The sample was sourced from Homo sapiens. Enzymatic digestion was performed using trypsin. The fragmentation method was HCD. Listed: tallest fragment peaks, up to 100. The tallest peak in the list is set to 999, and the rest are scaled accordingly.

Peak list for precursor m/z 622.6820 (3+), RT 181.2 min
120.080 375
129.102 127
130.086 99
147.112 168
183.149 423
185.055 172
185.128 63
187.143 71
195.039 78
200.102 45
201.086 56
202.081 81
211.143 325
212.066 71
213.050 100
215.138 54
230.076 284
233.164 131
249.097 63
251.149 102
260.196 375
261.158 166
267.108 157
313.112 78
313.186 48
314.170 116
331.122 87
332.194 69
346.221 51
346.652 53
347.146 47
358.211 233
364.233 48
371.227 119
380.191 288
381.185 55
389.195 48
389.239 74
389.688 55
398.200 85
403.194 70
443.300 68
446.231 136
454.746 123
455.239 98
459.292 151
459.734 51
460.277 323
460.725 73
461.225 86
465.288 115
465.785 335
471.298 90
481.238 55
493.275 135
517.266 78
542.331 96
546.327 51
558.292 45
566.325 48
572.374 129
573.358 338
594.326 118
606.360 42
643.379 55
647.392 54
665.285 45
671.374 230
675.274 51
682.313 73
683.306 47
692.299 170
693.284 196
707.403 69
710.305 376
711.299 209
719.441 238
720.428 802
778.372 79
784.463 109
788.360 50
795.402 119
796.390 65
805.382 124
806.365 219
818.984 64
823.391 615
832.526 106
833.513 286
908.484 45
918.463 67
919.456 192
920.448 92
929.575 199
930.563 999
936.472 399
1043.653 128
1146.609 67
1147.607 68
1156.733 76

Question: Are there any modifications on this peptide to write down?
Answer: Yes, deamidation on Q14.

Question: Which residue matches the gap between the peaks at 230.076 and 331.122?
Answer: Gap: 101.046 | Match: threonine (T) | Residue mass: 101.048

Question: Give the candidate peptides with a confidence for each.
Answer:
  DNTIEHLLPLFLAQ(deam)LK - 0.99

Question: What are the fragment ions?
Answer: 930.563 = y8; 720.428 = y6; 823.391 = b7; 183.149 = int LP-CO; 936.472 = b8; 710.305 = b6; 260.196 = y2; 120.080 = immonium F; 573.358 = y5; 465.785 = y8++; 211.143 = int LP; 460.277 = y4; 380.191 = int IEH; 833.513 = y7; 230.076 = b2; 358.211 = int PLF; 671.374 = int PLFLAQ(deam); 806.365 = b7-NH3; 693.284 = b6-NH3; 919.456 = b8-NH3; 692.299 = b6-H2O; 147.112 = y1; 261.158 = int LF; 267.108 = int EH; 493.275 = int IEHL; 233.164 = int LF-CO; 1043.653 = y9; 129.102 = y1-H2O; 805.382 = b7-H2O; 371.227 = y3-H2O; 795.402 = b14-NH3++; 314.170 = int LAQ(deam); 251.149 = int HL; 213.050 = b2-NH3; 130.086 = y1-NH3; 542.331 = int PLFLA; 471.298 = int LPLF; 331.122 = b3; 202.081 = a2; 313.112 = b3-H2O; 517.266 = b9++; 1156.733 = y10; 389.239 = y3; 682.313 = a6; 212.066 = b2-H2O; 187.143 = int TI-CO; 403.194 = b7-H2O++; 332.194 = int FLA; 1147.607 = b10 iso1; 1146.609 = b10; 918.463 = b8-H2O; 818.984 = y14++; 249.097 = int EH-H2O; 185.128 = int LA; 201.086 = int AQ(deam); 481.238 = int TIEH; 215.138 = int TI; 647.392 = y11++; 346.652 = b6-H2O++; 546.327 = y14+++; 459.734 = b8-H2O++; 364.233 = int HLL; 347.146 = b6-NH3++; 908.484 = a8